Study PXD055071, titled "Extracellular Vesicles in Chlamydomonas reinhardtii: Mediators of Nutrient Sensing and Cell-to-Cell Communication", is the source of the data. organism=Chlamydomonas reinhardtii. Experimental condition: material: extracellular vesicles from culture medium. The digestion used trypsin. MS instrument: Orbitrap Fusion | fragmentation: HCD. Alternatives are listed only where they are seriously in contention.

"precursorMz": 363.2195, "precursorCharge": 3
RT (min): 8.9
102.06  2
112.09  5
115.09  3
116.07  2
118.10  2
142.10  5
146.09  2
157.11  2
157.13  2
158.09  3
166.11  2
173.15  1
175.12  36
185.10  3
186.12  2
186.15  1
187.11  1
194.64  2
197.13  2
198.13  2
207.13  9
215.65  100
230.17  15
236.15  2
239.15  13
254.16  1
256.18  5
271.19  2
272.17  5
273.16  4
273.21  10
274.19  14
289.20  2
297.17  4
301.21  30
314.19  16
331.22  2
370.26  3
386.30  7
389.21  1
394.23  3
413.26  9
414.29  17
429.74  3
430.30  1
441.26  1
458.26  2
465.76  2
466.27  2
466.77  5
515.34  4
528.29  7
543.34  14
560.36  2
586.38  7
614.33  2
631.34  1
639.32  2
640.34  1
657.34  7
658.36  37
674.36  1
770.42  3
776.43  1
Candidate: [+229.1629]-ALEDVRR
Reliability: 99%
Calculated monoisotopic mass: 1086.6348 Da | Matched intensity: 76% | Bond coverage: 6 of 6 | Organism: Chlamydomonas reinhardtii
Assignments: {"y1": 175.12, "y2": 331.22, "y2(2+)": 166.11, "y3(2+)": 215.65, "y4(2+)": 273.16, "y5": 674.36, "y6(2+)": 394.23, "b1": 301.21, "b2": 414.29, "b3": 543.34, "b4": 658.36, "y1-H2O": 157.11, "y1-NH3": 158.09, "y2-NH3": 314.19, "y3-NH3": 413.26, "y3-NH3(2+)": 207.13, "y4-NH3": 528.29, "y5-NH3": 657.34, "y6-NH3": 770.42, "a1": 273.21, "a2": 386.30, "a3": 515.34, "int. VR": 256.18, "immonium E": 102.06, "immonium R-NH3": 112.09, "tag ion": 230.17}